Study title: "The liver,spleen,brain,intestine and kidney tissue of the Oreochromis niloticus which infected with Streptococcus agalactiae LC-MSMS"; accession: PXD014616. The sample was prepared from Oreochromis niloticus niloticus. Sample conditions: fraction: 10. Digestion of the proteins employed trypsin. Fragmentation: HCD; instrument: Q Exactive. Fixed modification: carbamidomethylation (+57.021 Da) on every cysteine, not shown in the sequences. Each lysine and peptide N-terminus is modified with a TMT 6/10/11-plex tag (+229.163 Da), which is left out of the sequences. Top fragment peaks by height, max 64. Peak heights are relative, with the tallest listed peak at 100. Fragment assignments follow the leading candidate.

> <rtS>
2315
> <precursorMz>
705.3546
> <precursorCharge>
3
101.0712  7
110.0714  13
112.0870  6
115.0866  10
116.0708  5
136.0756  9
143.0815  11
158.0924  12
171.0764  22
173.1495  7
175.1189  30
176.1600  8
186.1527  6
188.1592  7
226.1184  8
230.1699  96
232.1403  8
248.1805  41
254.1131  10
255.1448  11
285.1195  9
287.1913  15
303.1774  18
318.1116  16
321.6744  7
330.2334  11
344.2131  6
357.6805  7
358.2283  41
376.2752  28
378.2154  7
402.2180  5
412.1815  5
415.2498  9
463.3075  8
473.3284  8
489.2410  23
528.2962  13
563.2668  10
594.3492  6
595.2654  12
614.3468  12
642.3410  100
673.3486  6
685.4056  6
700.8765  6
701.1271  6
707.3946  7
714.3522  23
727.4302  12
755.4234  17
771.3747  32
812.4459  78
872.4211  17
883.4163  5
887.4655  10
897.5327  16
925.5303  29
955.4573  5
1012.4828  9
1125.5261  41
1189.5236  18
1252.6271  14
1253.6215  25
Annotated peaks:
mz,ion
175.1189,y1
232.1403,y2
303.1774,y3
489.2410,y5
714.3522,y7
357.6805,y7^2
771.3747,y8
872.4211,y9
1189.5236,y12
595.2654,y12^2
287.1913,b1
358.2283,b2
528.2962,b4
642.3410,b5
755.4234,b6
812.4459,b7
925.5303,b8
158.0924,y1-NH3
955.4573,y10-CH4SO
1012.4828,y11-CH4SO
1125.5261,y12-CH4SO
563.2668,y12-CH4SO^2
330.2334,a2
614.3468,a5
727.4302,a6
897.5327,a8
143.0815,int(P[+15.9949]G-CO)
171.0764,int(P[+15.9949]G)
226.1184,int(PQ)
285.1195,int(P[+15.9949]GN)
318.1116,int(P[+15.9949]GM[+15.9949])
412.1815,int(PQGE)
101.0712,Q immonium
112.0870,R-NH3 immonium
230.1699,intact tag
Candidates: {"GAP[+15.9949]GNIGLP[+15.9949]GM[+15.9949]TGPQGEAGR": 0.75}